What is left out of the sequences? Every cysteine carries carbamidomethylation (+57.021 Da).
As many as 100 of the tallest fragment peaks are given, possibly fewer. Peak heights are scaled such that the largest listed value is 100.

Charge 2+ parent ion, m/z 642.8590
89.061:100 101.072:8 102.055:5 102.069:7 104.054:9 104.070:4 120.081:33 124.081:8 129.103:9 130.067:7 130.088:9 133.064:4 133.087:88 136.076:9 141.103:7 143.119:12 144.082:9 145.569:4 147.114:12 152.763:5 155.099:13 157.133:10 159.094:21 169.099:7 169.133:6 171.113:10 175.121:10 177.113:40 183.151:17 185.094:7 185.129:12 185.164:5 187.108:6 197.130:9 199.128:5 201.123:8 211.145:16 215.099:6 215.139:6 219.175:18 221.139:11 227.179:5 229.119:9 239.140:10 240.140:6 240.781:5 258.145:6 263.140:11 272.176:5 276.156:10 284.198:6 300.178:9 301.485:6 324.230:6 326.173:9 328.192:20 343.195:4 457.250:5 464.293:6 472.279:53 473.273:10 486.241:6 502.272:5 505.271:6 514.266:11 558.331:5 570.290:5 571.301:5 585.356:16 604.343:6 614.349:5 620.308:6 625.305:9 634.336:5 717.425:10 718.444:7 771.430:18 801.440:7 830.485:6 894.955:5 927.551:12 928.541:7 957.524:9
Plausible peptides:
1) [+27.9949]-SVLWWLPVEK (moderate)
Peak identities: 102.055 (imm E), 129.103 (y1-18), 130.088 (y1-17), 147.114 (y1), 159.094 (imm W), 187.108 (a2), 215.099 (b2), 258.145 (y2-18), 276.156 (y2), 326.173 (int. PVE), 328.192 (b3), 472.279 (y4), 514.266 (b4), 585.356 (y5), 634.336 (precursor-17(2+)), 771.430 (y6), 957.524 (y7)

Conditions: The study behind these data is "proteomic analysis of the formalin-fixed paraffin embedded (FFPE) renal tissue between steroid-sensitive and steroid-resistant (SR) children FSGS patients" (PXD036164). Sample source (organism): Homo sapiens. Experimental condition: material: kidney biopsy, formalin-fixed paraffin-embedded; clinical group: focal segmental glomerulosclerosis (children). The digestion used trypsin. Instrument used: Q Exactive HF. Fragmentation used: HCD.